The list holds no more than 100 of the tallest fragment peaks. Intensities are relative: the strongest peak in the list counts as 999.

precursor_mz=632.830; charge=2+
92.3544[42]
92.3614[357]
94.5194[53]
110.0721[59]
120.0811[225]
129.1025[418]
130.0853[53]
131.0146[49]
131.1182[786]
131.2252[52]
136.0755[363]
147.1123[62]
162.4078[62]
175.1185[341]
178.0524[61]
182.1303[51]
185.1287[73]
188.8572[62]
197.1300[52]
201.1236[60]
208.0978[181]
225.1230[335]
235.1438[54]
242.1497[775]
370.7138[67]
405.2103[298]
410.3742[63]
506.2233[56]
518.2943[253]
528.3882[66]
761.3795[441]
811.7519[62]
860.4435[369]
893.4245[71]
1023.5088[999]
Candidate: LQYVNELTER
Assignment confidence: very strong, 99%
Mods: none | Calculated mass: 1263.6459 Da | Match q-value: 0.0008 | Residues the ladder does not order: L1-Q2, N5-E6, T8-E9
What each peak is: [(136.0755, "Imm-Y"), (175.1185, "y1+"), (225.1230, "b2-NH3+"), (242.1497, "b2+"), (405.2103, "b3+"), (506.2233, "int YVNE"), (518.2943, "y4+"), (761.3795, "y6+"), (860.4435, "b7+"), (1023.5088, "y8+")]

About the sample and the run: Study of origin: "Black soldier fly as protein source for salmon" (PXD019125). Derived from Salmo salar. Experimental condition: material: skin mucus; time: 7 weeks of feeding. The proteins were cleaved with trypsin. MS2 spectra: HCD, acquired on Q Exactive.